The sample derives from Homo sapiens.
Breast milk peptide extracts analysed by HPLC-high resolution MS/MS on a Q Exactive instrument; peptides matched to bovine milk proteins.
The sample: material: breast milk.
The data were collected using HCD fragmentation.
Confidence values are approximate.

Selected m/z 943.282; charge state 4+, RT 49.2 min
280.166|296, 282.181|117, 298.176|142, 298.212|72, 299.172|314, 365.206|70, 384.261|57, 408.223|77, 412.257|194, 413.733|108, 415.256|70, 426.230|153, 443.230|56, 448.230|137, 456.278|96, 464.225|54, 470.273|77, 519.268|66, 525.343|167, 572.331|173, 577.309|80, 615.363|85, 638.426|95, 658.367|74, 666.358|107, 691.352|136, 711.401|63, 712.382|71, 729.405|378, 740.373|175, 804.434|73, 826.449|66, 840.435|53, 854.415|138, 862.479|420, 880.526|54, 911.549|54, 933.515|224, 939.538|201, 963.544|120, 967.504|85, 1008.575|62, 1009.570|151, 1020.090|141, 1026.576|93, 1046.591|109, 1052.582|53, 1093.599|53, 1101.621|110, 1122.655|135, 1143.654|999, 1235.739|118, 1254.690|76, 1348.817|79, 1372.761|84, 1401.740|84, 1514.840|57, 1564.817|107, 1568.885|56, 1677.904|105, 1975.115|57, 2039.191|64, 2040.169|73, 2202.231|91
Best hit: VQALLLNQELLLNPTHQIYPVTQPLAPVHNPISV (confidence 0.99)
Chemical formula: C174H281N45O48
Matched intensity: 64%
Bonds covered: 18 of 33
Organism: Homo sapiens
Neutral mass: 3769.099 Da
Order not shown by the fragments: V1-A3, N7-Q8, N13-Q17, P20-V21, T22-Q23, P24-L25, P27-V28, H29-N30, P31-V34
Fragment assignments:
1143.65 y11
862.48 y8
299.17 b3
280.17 internal-PVT-H2O
933.52 y9
412.26 b4
740.37 internal-PTHQIY
572.33 y11++
525.34 b5
1009.57 b9
298.18 internal-PVT
1020.09 b18++
448.23 internal-PVHN
1122.66 b10
963.54 b17++
1235.74 b11
282.18 internal-PLA
1101.62 b19++
666.36 y6
638.43 b6
2202.23 b19
615.36 internal-PLAPVH
1372.76 y13
577.31 internal-PTHQI
1348.82 b12
1254.69 y12-NH3
658.37 internal-PVHNPI
298.21 internal-ALL
415.26 y4
384.26 a4
1568.89 y15
464.23 internal-PTHQ
880.53 b8